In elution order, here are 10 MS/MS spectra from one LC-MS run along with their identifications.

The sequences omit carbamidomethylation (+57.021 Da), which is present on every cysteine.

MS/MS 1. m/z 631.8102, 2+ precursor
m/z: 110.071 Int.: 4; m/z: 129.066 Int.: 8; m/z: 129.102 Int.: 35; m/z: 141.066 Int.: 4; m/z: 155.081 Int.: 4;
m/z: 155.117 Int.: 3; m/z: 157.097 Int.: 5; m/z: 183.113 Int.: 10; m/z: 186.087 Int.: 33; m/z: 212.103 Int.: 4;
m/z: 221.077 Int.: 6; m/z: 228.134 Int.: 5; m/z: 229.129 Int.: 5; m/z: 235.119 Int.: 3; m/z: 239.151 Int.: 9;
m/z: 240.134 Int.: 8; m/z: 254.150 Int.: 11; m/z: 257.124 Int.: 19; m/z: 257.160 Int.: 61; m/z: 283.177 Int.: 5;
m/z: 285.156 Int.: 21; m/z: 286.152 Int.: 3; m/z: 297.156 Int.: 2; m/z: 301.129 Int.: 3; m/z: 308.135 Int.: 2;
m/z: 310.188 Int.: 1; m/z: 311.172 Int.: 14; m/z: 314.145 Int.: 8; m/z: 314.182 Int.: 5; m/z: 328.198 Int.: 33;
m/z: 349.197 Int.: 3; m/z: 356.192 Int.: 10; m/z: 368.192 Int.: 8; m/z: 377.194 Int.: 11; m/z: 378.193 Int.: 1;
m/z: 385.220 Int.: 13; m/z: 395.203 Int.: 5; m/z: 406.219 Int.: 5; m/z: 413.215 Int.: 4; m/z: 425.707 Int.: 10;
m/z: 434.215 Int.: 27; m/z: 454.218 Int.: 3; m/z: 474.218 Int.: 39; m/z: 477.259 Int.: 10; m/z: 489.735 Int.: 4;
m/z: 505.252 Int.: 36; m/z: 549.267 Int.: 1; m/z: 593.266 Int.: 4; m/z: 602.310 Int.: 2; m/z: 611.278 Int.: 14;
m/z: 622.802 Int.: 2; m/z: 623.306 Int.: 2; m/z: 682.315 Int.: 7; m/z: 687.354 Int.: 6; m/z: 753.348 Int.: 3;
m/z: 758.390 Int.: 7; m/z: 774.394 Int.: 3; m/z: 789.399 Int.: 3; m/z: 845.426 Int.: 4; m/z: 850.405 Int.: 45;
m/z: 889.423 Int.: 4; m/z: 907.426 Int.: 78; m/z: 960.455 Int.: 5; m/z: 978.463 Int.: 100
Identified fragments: y2 +SD 221.08; y5 +PGV 474.22; y6 +H 611.28; y7 +A 682.32; y8 +A 753.35; y9 +P 850.41; y9^2 425.71; y10 +G 907.43; y10^2 454.22; y11 +A 978.46; y11^2 489.74; b2 +GA 129.07; b3 +G 186.09; b4 +V 285.16; b5 +A 356.19; b6 +G 413.22; b10 789.40; b10^2 395.20; y6-18 593.27; y10-18 889.42; y11-18 960.46; a4 257.16; a5 328.20; a6 385.22; parent-18^2 622.80; GV-28 internal 129.10; GP internal 155.08; GV internal 157.10; AGV internal 228.13; HP internal 235.12; PAA internal 240.13; PGV internal 254.15; AGPA internal 297.16; PAAH internal 377.19; H immonium 110.07; parent-18^2+i 623.31
Match: GAGVAGPAAHPGVSD (confidence 0.99)
Share of listed intensity explained: 74%
Organism: Homo sapiens

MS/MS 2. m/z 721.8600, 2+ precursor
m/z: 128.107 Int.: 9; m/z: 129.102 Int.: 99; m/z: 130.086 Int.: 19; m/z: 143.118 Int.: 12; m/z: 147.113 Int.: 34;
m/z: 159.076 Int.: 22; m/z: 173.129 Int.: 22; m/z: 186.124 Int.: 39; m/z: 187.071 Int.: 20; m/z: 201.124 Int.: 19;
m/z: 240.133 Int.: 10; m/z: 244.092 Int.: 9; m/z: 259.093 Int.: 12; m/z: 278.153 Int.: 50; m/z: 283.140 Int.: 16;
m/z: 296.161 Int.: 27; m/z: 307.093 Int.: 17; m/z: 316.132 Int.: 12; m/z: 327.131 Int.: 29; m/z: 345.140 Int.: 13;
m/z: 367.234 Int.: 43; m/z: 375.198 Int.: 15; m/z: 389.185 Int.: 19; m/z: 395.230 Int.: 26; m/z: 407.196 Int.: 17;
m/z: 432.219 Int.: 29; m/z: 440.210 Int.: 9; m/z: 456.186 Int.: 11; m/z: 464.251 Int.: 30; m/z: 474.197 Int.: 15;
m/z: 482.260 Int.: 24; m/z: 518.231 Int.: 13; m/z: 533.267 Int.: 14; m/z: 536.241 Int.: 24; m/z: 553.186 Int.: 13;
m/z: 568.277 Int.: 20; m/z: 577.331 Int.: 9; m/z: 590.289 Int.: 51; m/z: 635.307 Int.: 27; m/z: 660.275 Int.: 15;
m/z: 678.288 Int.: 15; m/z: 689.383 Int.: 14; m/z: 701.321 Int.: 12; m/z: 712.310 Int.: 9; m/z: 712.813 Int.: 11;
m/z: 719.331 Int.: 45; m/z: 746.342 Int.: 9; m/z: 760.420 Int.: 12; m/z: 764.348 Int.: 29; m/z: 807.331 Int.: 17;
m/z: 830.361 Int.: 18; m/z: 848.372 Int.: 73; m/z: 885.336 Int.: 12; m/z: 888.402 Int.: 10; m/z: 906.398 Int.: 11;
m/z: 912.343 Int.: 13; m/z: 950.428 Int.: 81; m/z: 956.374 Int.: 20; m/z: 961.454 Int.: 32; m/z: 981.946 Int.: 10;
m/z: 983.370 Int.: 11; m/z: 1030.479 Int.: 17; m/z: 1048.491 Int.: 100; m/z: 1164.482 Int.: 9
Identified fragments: y1 +K 147.11; y5 375.20; y6 +G 432.22; y7 +T 533.27; y8 +G 590.29; y9 +E 719.33; y10 +E 848.37; y11 +L 961.45; y12 +S 1048.49; b3 +[Gln->pyro-Glu]-QLA 296.16; b4 +V 395.23; b5 +S 482.26; y1-18 129.10; y1-17 130.09; y2-18 186.12; y9-18 701.32; y10-18 830.36; y12-18 1030.48; b3-18 278.15; b5-18 464.25; b6-18 577.33; a4 367.23; GT internal 159.08; SL-28 internal 173.13; EG internal 187.07; SL internal 201.12; EE internal 259.09; EGTG internal 345.14
Match: [Gln->pyro-Glu]-QLAVSLEEGTGGGGGK (confidence 0.99)
Share of listed intensity explained: 61%
Organism: Homo sapiens

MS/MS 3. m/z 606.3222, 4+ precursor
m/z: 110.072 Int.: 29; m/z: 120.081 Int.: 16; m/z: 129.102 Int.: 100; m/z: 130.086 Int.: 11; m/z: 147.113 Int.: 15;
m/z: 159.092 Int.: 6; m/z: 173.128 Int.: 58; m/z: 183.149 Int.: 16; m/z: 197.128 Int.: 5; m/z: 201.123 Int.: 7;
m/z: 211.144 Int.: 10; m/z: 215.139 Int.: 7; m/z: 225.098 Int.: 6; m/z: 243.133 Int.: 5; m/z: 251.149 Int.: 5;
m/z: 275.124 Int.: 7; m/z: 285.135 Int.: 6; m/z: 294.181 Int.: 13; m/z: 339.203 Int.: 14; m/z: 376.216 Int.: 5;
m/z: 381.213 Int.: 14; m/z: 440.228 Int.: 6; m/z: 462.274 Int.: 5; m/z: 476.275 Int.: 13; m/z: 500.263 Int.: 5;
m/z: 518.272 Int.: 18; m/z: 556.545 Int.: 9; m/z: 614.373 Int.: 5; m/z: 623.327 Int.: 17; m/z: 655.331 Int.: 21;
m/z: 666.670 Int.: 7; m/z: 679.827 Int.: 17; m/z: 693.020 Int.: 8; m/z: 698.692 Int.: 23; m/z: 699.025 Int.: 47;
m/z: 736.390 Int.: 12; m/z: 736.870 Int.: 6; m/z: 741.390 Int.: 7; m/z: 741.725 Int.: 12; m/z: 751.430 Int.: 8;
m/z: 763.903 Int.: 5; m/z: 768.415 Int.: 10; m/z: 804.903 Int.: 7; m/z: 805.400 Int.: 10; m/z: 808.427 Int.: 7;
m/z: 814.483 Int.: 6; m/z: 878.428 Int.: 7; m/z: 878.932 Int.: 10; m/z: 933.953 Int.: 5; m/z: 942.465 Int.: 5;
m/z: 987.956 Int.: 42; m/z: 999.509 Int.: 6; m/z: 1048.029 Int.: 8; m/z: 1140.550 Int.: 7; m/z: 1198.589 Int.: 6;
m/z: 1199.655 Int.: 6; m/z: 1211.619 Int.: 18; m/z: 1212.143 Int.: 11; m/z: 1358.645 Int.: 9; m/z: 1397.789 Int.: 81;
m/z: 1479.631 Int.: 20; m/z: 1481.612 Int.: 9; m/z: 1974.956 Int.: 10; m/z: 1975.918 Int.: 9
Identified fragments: y1 +K 147.11; y2 +F 294.18; y3 +S 381.21; y4 +H 518.27; y5 +H 655.33; y6 +L 768.42; y9 +EDQ 1140.55; y11 +FA 1358.65; y11^2 679.83; y13^2 +HI 804.90; y14^2 +F 878.43; y15^2 +Q 942.47; y17^3 +PL 698.69; y18^3 +K 741.39; b2 +SI 201.12; b7 814.48; b8^2 +H 476.28; b13^2 763.90; y1-18 129.10; y1-17 130.09; y4-18 500.26; y7-17^2 440.23; y15-17^2 933.95; a2 173.13; PLQ internal 339.20; PLQFH internal 623.33; H immonium 110.07; F immonium 120.08; y17^3+i 699.03; y18^3+i 741.73; y13^2+i 805.40; y14^2+i 878.93
Match: SIKPLQFHIFAEDQLHHSFK (confidence 0.99)
Share of listed intensity explained: 59%
Organism: Homo sapiens

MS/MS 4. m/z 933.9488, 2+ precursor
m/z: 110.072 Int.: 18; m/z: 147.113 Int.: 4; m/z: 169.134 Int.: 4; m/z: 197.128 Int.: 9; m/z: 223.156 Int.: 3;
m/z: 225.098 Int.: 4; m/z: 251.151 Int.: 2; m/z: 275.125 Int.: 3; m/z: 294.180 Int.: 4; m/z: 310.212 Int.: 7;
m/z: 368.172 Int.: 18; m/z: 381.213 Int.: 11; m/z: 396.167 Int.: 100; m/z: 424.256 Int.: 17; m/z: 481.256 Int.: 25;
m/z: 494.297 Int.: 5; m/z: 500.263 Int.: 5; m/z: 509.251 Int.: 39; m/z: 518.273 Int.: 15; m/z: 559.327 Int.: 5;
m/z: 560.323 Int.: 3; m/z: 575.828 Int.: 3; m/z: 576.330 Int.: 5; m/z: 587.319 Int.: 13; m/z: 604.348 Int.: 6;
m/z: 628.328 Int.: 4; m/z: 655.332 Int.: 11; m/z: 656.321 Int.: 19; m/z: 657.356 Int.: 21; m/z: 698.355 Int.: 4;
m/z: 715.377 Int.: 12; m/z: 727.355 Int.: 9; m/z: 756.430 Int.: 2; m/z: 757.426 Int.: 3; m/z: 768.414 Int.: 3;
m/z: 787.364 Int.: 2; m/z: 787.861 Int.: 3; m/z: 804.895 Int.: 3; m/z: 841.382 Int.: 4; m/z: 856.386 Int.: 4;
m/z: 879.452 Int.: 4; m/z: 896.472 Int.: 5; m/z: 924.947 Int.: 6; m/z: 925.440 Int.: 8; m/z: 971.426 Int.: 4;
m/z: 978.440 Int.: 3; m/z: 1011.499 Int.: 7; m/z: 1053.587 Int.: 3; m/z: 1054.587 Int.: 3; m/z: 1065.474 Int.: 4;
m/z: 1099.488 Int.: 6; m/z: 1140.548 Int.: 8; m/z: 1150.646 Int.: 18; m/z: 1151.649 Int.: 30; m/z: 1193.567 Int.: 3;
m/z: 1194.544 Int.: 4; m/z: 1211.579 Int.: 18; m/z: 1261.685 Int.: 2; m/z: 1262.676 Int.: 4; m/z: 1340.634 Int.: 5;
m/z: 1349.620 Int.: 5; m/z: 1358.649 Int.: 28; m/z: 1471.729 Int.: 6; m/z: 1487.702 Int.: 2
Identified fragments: y1 +K 147.11; y2 +F 294.18; y3 +S 381.21; y4 +H 518.27; y5 +H 655.33; y6 +L 768.41; y7 +Q 896.47; y8 +D 1011.50; y9 +E 1140.55; y10 +A 1211.58; y11 +F 1358.65; y12 +I 1471.73; y13^2 +H 804.90; b3 +[Gln->pyro-Glu]-QFH 396.17; b4 +I 509.25; b5 +F 656.32; b6 +A 727.36; b8 +ED 971.43; b9 +Q 1099.49; b11 +LH 1349.62; b13^2 +HS 787.36; y4-18 500.26; y7-17 879.45; y10-18 1193.57; y11-18 1340.63; a3 368.17; a4 481.26; a5 628.33; parent-18^2 924.95; parent-17^2 925.44; HI-28 internal 223.16; HS internal 225.10; HI internal 251.15; HH internal 275.13; H immonium 110.07; b13^2+i 787.86
Match: [Gln->pyro-Glu]-QFHIFAEDQLHHSFK (confidence 0.99)
Share of listed intensity explained: 68%
Organism: Homo sapiens

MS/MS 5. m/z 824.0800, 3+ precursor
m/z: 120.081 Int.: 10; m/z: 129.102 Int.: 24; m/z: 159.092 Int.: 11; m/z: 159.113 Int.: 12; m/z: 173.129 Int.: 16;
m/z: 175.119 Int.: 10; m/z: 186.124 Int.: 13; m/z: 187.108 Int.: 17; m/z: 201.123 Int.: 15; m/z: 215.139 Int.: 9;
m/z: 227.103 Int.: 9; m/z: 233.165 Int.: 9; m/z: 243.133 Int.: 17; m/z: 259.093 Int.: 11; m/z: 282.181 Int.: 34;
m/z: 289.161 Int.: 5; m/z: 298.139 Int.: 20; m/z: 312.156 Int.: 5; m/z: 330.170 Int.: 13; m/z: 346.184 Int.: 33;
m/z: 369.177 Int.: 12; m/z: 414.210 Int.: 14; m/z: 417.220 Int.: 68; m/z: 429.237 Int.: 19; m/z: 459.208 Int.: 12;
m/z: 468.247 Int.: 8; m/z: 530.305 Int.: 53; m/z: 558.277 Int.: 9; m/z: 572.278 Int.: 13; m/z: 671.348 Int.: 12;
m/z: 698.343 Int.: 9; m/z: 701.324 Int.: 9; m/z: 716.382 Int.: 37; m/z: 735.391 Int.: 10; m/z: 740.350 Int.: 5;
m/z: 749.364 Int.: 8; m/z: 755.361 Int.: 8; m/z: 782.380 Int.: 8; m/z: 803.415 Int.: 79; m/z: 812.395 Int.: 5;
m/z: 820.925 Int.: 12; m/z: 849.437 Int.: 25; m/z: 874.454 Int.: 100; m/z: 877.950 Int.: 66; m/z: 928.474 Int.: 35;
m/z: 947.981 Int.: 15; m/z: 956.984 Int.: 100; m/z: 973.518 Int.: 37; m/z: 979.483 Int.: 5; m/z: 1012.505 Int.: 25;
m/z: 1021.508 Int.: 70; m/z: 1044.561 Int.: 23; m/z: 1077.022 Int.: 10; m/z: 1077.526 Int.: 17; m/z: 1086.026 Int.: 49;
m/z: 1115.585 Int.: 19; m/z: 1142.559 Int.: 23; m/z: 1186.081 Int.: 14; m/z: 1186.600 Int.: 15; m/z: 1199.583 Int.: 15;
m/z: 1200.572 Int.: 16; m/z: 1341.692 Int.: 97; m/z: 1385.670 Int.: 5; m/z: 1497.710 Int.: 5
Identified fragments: y1 +R 175.12; y3 +GG 289.16; y4 +G 346.18; y5 +A 417.22; y6 +L 530.31; y7 +W 716.38; y8 +S 803.42; y9 +A 874.45; y10 +V 973.52; y11 +A 1044.56; y12 +A 1115.59; y14 +PQ[Deamidated] 1341.69; y14^2 671.35; y15^2 +K 735.39; y18^2 +GGG 820.93; y19^2 +G 849.44; y20^2 +G 877.95; y21^2 +T 928.47; y22^2 +G 956.98; y23^2 +E 1021.51; y24^2 +E 1086.03; y25^2 +L 1142.56; y26^2 +S 1186.08; b2 +VS 187.11; b4 +LE 429.24; b5 +E 558.28; b17 1497.71; b17^2 749.36; y22-18^2 947.98; y23-18^2 1012.51; y24-18^2 1077.02; b3-18 282.18; b7-18 698.34; b8-18 755.36; b17-18^2 740.35; a2 159.11; SL-28 internal 173.13; GK internal 186.12; SL internal 201.12; LE-28 internal 215.14; PQ[Deamidated] internal 227.10; LE internal 243.13; EE internal 259.09; PQ[Deamidated]A internal 298.14; PQ[Deamidated]AA internal 369.18; SLEE internal 459.21; PQ[Deamidated]AAV internal 468.25; W immonium 159.09; y24-18^2+i 1077.53
Match: VSLEEGTGGGGGKPQ[Deamidated]AAVASWLAGGGR (confidence 0.99)
Share of listed intensity explained: 89%
Organism: Homo sapiens

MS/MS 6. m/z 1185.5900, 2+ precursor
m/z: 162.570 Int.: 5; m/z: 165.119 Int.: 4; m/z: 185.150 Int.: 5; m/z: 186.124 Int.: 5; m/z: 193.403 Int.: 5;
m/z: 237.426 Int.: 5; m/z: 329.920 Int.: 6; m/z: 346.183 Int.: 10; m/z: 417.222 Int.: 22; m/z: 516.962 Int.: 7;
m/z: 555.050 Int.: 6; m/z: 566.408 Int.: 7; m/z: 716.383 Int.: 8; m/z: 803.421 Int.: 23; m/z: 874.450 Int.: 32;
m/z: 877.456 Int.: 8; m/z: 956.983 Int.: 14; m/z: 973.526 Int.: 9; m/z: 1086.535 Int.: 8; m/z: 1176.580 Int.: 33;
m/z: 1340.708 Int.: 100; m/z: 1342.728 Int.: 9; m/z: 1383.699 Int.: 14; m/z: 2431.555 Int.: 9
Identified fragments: y4 346.18; y5 +A 417.22; y7 +WL 716.38; y8 +S 803.42; y9 +A 874.45; y10 +V 973.53; y14 1340.71; y20^2 877.46; parent-18^2 1176.58; GK internal 186.12
Match: SLEEGTGGGGGKPQAAVASWLAGGGR (confidence 0.90)
Share of listed intensity explained: 70%
Organism: Homo sapiens

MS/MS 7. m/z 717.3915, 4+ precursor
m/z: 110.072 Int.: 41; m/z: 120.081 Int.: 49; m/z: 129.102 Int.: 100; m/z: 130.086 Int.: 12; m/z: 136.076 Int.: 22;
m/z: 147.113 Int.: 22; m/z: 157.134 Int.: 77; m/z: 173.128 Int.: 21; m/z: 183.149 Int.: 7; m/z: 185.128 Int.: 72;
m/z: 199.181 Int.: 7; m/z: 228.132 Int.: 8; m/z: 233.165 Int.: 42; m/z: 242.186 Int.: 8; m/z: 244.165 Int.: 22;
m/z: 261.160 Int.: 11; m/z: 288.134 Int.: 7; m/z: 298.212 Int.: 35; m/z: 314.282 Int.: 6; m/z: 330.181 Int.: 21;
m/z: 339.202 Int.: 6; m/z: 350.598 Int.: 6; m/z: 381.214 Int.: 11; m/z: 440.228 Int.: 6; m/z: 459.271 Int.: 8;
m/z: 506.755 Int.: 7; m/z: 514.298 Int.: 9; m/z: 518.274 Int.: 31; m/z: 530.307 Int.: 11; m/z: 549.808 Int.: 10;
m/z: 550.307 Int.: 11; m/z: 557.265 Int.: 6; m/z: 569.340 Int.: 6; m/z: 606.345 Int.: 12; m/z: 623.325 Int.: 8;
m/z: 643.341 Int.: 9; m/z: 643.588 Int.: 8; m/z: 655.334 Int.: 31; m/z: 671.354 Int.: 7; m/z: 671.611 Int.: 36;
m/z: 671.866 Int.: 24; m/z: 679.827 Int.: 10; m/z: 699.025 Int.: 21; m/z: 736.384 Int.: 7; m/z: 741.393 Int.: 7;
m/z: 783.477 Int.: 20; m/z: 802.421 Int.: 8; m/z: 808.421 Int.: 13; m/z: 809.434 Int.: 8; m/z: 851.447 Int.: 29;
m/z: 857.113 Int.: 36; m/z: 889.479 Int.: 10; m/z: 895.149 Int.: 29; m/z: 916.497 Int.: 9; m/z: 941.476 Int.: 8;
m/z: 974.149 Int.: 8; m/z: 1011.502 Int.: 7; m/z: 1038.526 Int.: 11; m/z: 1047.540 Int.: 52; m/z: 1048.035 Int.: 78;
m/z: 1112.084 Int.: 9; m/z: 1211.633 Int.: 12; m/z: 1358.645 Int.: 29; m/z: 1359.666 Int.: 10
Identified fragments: y1 +K 147.11; y3 +SF 381.21; y4 +H 518.27; y5 +H 655.33; y8 +DQL 1011.50; y11 +FAE 1358.65; y11^2 679.83; y12^2 +I 736.38; y17^2 1047.54; y18^3 +K 741.39; y20^2 +SI 1211.63; y21^3 +F 857.11; b2 +AI 185.13; b3 +I 298.21; y1-18 129.10; y1-17 130.09; y7-17^2 440.23; y17-18^2 1038.53; b5-18 514.30; a2 157.13; IF-28 internal 233.17; IK internal 242.19; IF internal 261.16; PLQ internal 339.20; H immonium 110.07; F immonium 120.08; y17^2+i 1048.04
Match: AIIFSIKPLQFHIFAEDQLHHSFK (confidence 0.99)
Share of listed intensity explained: 63%
Organism: Homo sapiens

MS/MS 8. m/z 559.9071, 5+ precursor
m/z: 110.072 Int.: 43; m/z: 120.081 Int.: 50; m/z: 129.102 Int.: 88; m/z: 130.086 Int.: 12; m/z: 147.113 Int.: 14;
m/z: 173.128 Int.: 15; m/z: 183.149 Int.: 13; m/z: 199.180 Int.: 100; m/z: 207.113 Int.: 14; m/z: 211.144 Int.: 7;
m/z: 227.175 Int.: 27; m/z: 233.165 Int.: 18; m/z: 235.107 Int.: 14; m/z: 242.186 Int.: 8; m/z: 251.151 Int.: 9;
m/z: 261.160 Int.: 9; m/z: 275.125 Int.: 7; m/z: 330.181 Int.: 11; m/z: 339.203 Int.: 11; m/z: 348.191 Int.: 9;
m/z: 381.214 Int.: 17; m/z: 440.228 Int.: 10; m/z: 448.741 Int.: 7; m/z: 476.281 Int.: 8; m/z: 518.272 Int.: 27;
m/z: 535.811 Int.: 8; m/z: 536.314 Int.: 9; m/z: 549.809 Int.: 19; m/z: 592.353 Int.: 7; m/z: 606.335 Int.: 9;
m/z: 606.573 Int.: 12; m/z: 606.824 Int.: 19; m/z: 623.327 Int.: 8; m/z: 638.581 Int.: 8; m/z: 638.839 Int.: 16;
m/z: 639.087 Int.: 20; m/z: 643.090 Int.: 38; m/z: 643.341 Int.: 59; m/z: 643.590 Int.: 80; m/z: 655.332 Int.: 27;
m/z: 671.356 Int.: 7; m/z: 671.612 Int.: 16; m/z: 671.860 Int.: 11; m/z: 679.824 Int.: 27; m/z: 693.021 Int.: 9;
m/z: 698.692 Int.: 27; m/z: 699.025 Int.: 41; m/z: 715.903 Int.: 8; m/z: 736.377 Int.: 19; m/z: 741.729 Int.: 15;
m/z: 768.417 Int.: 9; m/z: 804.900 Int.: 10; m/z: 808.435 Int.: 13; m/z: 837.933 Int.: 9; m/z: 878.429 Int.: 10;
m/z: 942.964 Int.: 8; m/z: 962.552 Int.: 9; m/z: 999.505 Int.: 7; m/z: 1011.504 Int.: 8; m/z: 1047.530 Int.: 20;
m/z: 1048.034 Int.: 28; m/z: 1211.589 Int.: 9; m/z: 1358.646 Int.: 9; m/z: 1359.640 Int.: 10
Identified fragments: y1 +K 147.11; y3 +SF 381.21; y4 +H 518.27; y5 +H 655.33; y6 +L 768.42; y7^2 +Q 448.74; y8 +D 1011.50; y10 +AE 1211.59; y11 +F 1358.65; y11^2 679.82; y12^2 +I 736.38; y13^2 +H 804.90; y14^2 +F 878.43; y17^2 +PLQ 1047.53; y17^3 698.69; b2 +II 227.18; y1-18 129.10; y1-17 130.09; y7-17^2 440.23; a2 199.18; IFS-18 internal 330.18; PLQ internal 339.20; IFS internal 348.19; PLQFH internal 623.33; H immonium 110.07; F immonium 120.08; y17^3+i 699.03; y17^2+i 1048.03; y11+i 1359.64
Match: IIFSIKPLQFHIFAEDQLHHSFK (confidence 0.99)
Share of listed intensity explained: 56%
Organism: Homo sapiens

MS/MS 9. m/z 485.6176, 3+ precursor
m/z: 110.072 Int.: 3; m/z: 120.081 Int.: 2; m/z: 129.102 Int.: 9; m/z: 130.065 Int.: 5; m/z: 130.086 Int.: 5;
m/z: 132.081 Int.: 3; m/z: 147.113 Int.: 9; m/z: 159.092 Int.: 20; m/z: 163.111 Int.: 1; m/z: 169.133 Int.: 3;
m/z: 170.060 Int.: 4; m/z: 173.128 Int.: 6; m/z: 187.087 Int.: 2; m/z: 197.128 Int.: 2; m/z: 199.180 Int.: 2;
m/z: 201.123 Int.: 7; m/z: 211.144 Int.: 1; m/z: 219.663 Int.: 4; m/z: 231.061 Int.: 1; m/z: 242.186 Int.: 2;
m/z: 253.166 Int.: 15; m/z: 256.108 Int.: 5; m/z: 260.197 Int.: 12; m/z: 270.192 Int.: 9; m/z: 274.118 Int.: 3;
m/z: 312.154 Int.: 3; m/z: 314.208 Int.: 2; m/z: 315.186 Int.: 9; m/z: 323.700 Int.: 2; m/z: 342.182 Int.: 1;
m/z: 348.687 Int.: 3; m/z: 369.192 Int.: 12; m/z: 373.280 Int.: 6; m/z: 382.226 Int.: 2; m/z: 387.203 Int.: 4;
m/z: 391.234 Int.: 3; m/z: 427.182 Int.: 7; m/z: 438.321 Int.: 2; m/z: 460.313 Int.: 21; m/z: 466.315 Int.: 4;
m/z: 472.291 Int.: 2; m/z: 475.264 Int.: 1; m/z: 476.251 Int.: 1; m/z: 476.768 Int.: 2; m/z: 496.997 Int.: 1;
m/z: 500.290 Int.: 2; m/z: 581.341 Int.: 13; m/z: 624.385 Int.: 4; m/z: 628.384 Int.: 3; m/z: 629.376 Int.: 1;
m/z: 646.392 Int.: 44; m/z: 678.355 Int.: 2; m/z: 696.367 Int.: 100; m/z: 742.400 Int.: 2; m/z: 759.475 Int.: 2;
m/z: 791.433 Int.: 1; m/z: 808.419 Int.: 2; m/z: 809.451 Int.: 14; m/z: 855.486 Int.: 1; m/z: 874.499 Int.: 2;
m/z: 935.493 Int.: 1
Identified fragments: y1 +K 147.11; y2 +L 260.20; y3 +L 373.28; y4 +S 460.31; y5 +W 646.39; y5^2 323.70; y6 +I 759.48; y7 +D 874.50; b2 +LR 270.19; b4 +PV 466.32; b5 +D 581.34; b6 +D 696.37; b6^2 348.69; b7 +I 809.45; y1-18 129.10; y1-17 130.09; y2-18 242.19; y5-18 628.38; y5-17^2 315.19; b2-17 253.17; b6-18 678.36; a4 438.32; PV-28 internal 169.13; SL-28 internal 173.13; PV internal 197.13; SL internal 201.12; DD internal 231.06; WS-18 internal 256.11; WS internal 274.12; PVD internal 312.15; SLL internal 314.21; IWS-18 internal 369.19; IWS internal 387.20; PVDD internal 427.18; IWSL internal 500.29; W immonium 159.09
Match: LRPVDDIWSLLK (confidence 0.99)
Share of listed intensity explained: 87%
Organism: Homo sapiens

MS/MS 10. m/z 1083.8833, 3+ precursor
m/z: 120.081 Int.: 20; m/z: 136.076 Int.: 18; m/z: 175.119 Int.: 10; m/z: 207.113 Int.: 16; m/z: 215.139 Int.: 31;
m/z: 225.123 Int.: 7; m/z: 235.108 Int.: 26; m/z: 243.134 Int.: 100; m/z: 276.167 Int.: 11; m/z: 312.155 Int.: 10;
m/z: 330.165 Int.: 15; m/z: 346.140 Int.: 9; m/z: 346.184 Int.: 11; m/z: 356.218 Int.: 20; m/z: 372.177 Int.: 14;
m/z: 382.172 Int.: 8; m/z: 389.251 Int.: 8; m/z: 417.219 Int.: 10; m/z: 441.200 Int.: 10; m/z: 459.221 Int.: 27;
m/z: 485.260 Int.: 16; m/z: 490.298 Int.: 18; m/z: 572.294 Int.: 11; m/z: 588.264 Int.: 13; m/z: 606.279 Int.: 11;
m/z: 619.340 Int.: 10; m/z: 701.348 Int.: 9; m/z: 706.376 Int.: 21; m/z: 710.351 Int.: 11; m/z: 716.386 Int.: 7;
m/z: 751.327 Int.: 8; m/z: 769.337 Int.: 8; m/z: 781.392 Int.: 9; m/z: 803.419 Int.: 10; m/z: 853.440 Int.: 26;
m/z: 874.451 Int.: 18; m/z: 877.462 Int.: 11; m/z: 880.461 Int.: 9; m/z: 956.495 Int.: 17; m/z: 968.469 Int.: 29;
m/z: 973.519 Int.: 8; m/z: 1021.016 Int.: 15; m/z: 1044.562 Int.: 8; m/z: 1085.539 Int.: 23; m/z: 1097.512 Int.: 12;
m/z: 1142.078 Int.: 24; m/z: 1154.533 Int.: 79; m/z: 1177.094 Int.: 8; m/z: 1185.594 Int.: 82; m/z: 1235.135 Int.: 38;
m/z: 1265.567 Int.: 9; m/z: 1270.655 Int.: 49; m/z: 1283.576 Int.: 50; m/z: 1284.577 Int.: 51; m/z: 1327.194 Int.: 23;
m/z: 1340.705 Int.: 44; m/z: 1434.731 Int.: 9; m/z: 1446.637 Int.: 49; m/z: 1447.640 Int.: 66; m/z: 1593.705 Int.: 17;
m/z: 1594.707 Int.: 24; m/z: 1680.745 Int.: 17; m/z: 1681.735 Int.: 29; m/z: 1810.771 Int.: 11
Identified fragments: y1 +R 175.12; y4 +GGG 346.18; y5 +A 417.22; y7 +WL 716.39; y8 +S 803.42; y9 +A 874.45; y10 +V 973.52; y11 +A 1044.56; y14 +PQA 1340.71; y20^2 877.46; y22^2 +GT 956.50; y23^2 +E 1021.02; y24^2 +E 1085.54; y25^2 +L 1142.08; y26^2 +S 1185.59; y27^2 +V 1235.14; y28^2 +A 1270.66; y29^2 +L 1327.19; y31^2 +SQ 1434.73; b2 +YA 235.11; b3 +F 382.17; b6 +SQL 710.35; b7 +A 781.39; b8 +V 880.46; y26-17^2 1177.09; a2 207.11; SLE-18 internal 312.16; SLE internal 330.17; LEE internal 372.18; F immonium 120.08; Y immonium 136.08
Match: YAFSQLAVSLEEGTGGGGGKPQAAVASWLAGGGR (confidence 0.99)
Share of listed intensity explained: 41%
Organism: Homo sapiens

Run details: Sample origin: Homo sapiens. The method of fragmentation was HCD.